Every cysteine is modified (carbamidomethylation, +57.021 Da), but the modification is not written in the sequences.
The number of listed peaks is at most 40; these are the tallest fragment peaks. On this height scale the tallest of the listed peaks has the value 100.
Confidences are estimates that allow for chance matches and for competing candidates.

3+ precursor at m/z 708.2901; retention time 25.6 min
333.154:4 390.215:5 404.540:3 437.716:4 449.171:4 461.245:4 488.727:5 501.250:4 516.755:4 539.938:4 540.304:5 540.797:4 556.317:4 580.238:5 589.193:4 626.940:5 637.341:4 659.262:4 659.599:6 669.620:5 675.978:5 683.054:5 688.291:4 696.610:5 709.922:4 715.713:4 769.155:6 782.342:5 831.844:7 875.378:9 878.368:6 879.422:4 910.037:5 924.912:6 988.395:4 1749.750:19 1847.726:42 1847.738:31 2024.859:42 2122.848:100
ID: FQGEY(+79.97)GS(+79.97)DPEERPPNLK
P(correct): 0.90
Not ruled out: none close
Chemical formula: C86H129N23O36P2
Calculated monoisotopic mass: 2121.8446 Da
Error: +1.8 ppm
Intensity explained: 50%
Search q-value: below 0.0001
Protein match: U3 small nucleolar RNA-associated protein 25 homolog (UTP25, Q68CQ4)
Precursor neutral mass: 2121.848 Da
Peak annotations: 333.154 -> b3, 540.304 -> y9++, 659.262 -> y16+++, 659.599 -> y16+++ 13C, 782.342 -> y13-H3PO4++, 875.378 -> y15-H3PO4++, 988.395 -> y16++, 1749.750 -> y15-H3PO4, 1847.726 -> y15, 2122.848 -> precursor

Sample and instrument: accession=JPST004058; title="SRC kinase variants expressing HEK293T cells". The sample was obtained from Homo sapiens. Sample details: strain: HEK293T; material: cell lysate; extract: TiO2 phosphopeptide enrichment. The proteins were cleaved with trypsin.